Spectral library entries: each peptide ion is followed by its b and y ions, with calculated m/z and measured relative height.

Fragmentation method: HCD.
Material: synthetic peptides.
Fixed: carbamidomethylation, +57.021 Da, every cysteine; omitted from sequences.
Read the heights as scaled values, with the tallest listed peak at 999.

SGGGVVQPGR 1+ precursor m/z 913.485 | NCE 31
175.119 419 y1
259.104 172 b4
329.193 999 y3
358.172 941 b5
457.241 927 b6
457.252 927 y4
556.320 141 y5
585.299 672 b7
769.432 97 y8

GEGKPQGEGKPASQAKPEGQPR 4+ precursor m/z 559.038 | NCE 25
187.071 131 b2
244.093 10 b3
342.177 279 y6++
372.188 64 b4
406.225 20 y7++
422.558 257 y12+++
457.252 32 y4
465.256 19 y13+++
484.264 194 y14+++
484.743 222 b10++
517.602 72 b16+++
533.270 19 b11++
546.285 29 y16+++
549.289 50 y10++
549.953 16 b17+++
568.788 15 b12++
584.807 37 y11++
586.294 17 y5
592.967 20 b18+++
597.299 106 b6
621.322 748 y18+++
633.333 999 y12++
654.321 16 b7
676.334 68 b14++
683.027 378 y20+++
683.347 894 y6
711.852 266 b15++
725.892 49 y14++
775.900 72 b16++
783.363 127 b8
811.442 20 y7
818.924 25 y16++
840.385 70 b9
968.480 47 b10

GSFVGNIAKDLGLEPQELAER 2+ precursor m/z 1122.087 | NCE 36
175.119 294 y1
292.129 172 b3
304.162 73 y2
375.199 126 y3
391.198 93 b4
448.219 37 b5
488.283 219 y4
562.262 76 b6
617.325 85 y5
675.346 94 b7
685.352 23 y12++
701.372 33 b14++
746.383 29 b8
749.399 42 y13++
749.899 37 b15++
784.918 26 y14++
842.437 999 y7
926.992 19 y17++
971.479 240 y8
989.505 83 b10
1084.563 144 y9
1102.589 38 b11
1141.585 530 y10
1254.669 509 y11
1369.696 421 y12
1497.791 216 y13
1498.790 183 b15
1568.828 421 y14
1681.912 58 y15
1852.976 73 y17

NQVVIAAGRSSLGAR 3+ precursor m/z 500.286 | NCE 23
243.109 310 b2
342.177 152 b3
402.228 29 y8++
437.746 43 y9++
441.246 31 b4
473.265 161 y10++
529.807 374 y11++
579.341 869 y12++
590.326 7 y6
628.875 999 y13++
692.905 11 y14++

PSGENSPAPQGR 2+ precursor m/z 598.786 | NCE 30
175.119 27 y1
185.092 196 b2
232.140 71 y2
242.114 65 b3
313.174 29 y6++
360.199 35 y3
371.156 228 b4
413.712 15 y8++
457.252 398 y4
485.199 106 b5
528.289 68 y5
550.260 26 y11++
572.231 132 b6
625.342 999 y6
669.284 11 b7
712.374 300 y7
740.321 109 b8
826.417 317 y8
955.459 61 y9
965.432 19 b10
1012.481 347 y10
1099.513 315 y11

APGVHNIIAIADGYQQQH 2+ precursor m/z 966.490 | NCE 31
156.077 999 y1
169.097 53 b2
226.119 132 b3
284.135 221 y2
325.187 117 b4
412.194 209 y3
437.251 25 b9++
462.246 415 b5
493.793 23 b10++
540.253 166 y4
576.289 440 b6
586.825 18 b12++
615.336 51 b13++
689.373 627 b7
696.867 12 b14++
703.316 68 y5
760.337 554 y6
760.896 17 b15++
802.457 500 b8
804.400 171 y14++
824.926 33 b16++
853.934 25 y15++
873.494 394 b9
875.364 212 y7
882.445 42 y16++
888.955 27 b17++
930.971 68 y17++
946.401 462 y8
986.578 407 b10
1057.615 140 b11
1059.485 201 y9
1130.522 376 y10
1172.642 181 b12
1229.664 97 b13
1243.607 352 y11
1356.691 105 y12
1392.727 110 b14
1470.734 122 y13
1520.786 76 b15
1607.792 49 y14
1648.844 42 b16
1776.903 40 b17

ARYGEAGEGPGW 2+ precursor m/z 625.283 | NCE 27
205.097 270 y1
228.146 90 b2
262.119 100 y2
353.169 7 b7++
359.171 718 y3
391.209 17 b3
416.193 474 y4
417.691 18 b8++
446.201 60 b9++
448.230 21 b4
494.728 50 b10++
523.239 62 b11++
545.235 32 y5
577.273 177 b5
602.257 105 y6
648.310 190 b6
673.294 49 y7
705.331 154 b7
802.337 9 y8
834.374 683 b8
859.358 6 y9
891.396 999 b9
988.448 6 b10
1022.421 32 y10
1045.470 506 b11

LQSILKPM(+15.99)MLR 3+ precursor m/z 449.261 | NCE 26
175.119 26 y1
242.150 197 b2
329.182 29 b3
332.169 42 y5++
396.217 94 y6++
452.759 147 y7++
509.301 80 y8++
552.817 999 y9++
616.846 136 y10++
663.332 275 y5
791.427 53 y6
904.511 59 y7

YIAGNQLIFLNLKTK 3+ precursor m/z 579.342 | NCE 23
147.113 23 y1
248.160 13 y2
277.155 251 b2
348.192 34 b3
358.737 6 y6++
376.255 11 y3
432.271 17 y7++
488.813 8 y8++
489.340 5 y4
603.382 18 y5
647.315 21 b6
694.917 86 y12++
716.466 15 y6
730.435 999 y13++
760.399 30 b7
786.977 61 y14++
863.535 44 y7
976.619 22 y8
1089.703 7 y9

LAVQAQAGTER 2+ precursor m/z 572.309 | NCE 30
175.119 111 y1
185.128 669 b2
284.197 187 b3
405.209 45 y3
412.255 105 b4
430.715 109 y8++
462.231 263 y4
480.249 320 y9++
483.293 67 b5
515.767 75 y10++
533.268 413 y5
661.326 496 y6
732.363 999 y7
860.422 681 y8
959.490 236 y9
1030.528 75 y10

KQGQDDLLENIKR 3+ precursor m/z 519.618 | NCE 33
175.119 345 y1
208.653 23 y3++
257.161 90 b2
265.674 99 y4++
279.138 16 b5++
303.214 194 y2
314.182 14 b3
330.195 103 y5++
336.651 95 b6++
386.737 179 y6++
393.193 17 b7++
416.298 140 y3
442.241 33 b4
443.279 83 y7++
500.793 49 y8++
530.341 588 y4
557.268 78 b5
558.306 35 y9++
622.336 12 y10++
650.846 182 y11++
659.383 999 y5
672.295 542 b6
714.876 97 y12++
772.468 397 y6
785.379 410 b7
885.552 71 y7
898.463 75 b8
1000.579 35 y8
1027.505 21 b9
1115.605 52 y9
1141.548 7 b10
1243.664 5 y10

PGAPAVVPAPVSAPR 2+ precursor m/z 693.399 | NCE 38
155.081 226 b2
175.119 99 y1
226.119 248 b3
272.172 61 y2
323.171 49 b4
394.208 165 b5
430.241 27 y4
493.277 143 b6
592.345 32 b7
626.362 70 y6
697.399 46 y7
794.452 999 y8
893.520 262 y9
992.589 104 y10
1063.626 72 y11
1160.679 126 y12
1231.716 15 y13
1288.737 27 y14

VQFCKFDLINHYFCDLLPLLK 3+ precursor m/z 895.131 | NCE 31
147.113 206 y1
228.134 707 b2
260.197 339 y2
373.281 44 y3
375.203 156 b3
470.334 999 y4
519.758 16 b8++
583.418 82 y5
663.328 45 b5
696.502 94 y6
701.850 123 b11++
709.879 82 y11++
766.900 158 y12++
783.382 72 b12++
810.397 39 b6
856.916 15 b13++
879.984 30 y14++
925.424 112 b7
936.932 26 b14++
971.559 95 y8
994.445 166 b15++
1011.032 51 y16++
1038.508 140 b8
1050.987 114 b16++
1075.079 40 y17++
1107.529 36 b17++
1118.628 207 y9
1151.592 54 b9
1155.095 29 y18++
1228.629 36 y19++
1265.635 81 b10
1281.691 118 y10
1418.750 25 y11
1532.793 34 y12